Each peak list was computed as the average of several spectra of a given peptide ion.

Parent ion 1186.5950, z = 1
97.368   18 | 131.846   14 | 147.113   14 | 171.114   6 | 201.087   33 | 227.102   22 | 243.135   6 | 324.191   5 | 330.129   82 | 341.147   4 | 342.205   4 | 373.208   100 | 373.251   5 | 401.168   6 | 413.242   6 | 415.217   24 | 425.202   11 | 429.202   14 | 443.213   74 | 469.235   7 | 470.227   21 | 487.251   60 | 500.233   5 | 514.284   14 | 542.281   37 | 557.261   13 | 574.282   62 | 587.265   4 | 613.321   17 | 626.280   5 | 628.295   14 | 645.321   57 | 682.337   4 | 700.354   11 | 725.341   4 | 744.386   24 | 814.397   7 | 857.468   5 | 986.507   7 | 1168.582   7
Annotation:
- 147.11: y1
- 171.11: int. VA
- 201.09: b2
- 227.10: int. PE
- 243.14: int. EI
- 324.19: int. EIV-H2O
- 330.13: b3
- 341.15: int. NPE
- 342.21: int. EIV
- 373.21: y3
- 413.24: int. EIVA
- 415.22: a4
- 443.21: b4
- 469.24: y4-H2O
- 487.25: y4
- 514.28: a5
- 542.28: b5
- 557.26: y5-NH3
- 574.28: y5
- 613.32: b6
- 628.30: y6-NH3
- 645.32: y6
- 682.34: b7-H2O
- 700.35: b7
- 744.39: y7
- 814.40: b8
- 857.47: y8
- 986.51: y9
- 1168.58: prec-H2O
Hits:
1. AEEIVASNPEK, 99%
Calculated monoisotopic mass: 1185.5877 Da
Matched intensity: 87%
Bond coverage: 8 of 10
Species: Escherichia coli
Residues the ladder does not order: A1-E2, P9-E10

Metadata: Species: Escherichia coli. Fragmentation | HCD.